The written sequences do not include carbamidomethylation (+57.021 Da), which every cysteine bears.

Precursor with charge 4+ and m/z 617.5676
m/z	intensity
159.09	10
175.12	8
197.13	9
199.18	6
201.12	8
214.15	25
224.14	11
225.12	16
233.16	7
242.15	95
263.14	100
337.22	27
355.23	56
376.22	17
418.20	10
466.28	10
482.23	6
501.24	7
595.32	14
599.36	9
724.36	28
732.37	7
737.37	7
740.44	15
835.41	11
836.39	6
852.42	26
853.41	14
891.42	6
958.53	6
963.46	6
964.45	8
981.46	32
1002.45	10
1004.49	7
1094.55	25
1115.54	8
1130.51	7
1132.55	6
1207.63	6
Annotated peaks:
242.15 → b2
981.46 → y7
724.36 → y5
852.42 → y6
214.15 → a2
1094.55 → y8
225.12 → b2-NH3
595.32 → y4
224.14 → b2-H2O
418.20 → y6-NH3^2+
466.28 → y3
963.46 → y7-H2O
482.23 → y7-H2O^2+
1207.63 → y9
Top candidate: LQQLFNHTMFILEQEEYRK, probability 0.90
Modifications: none
Molecular formula: C112H171N29O32S
Intensity explained: 45%
Bond coverage: 8 of 18

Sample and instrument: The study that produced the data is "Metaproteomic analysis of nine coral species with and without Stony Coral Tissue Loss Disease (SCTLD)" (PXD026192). Metaproteomic survey of the coral holobiont in nine reef-building coral species sampled as apparently healthy colonies or colonies with Stony Coral Tissue Loss Disease (SCTLD), to find molecular traits of disease progression shared across species. The runs here cover six species. Sample conditions: organism: Meandrina meandrites; material: coral nubbin (tissue with skeleton). The protein sample was treated with trypsin for digestion. MS used: Orbitrap Fusion Lumos.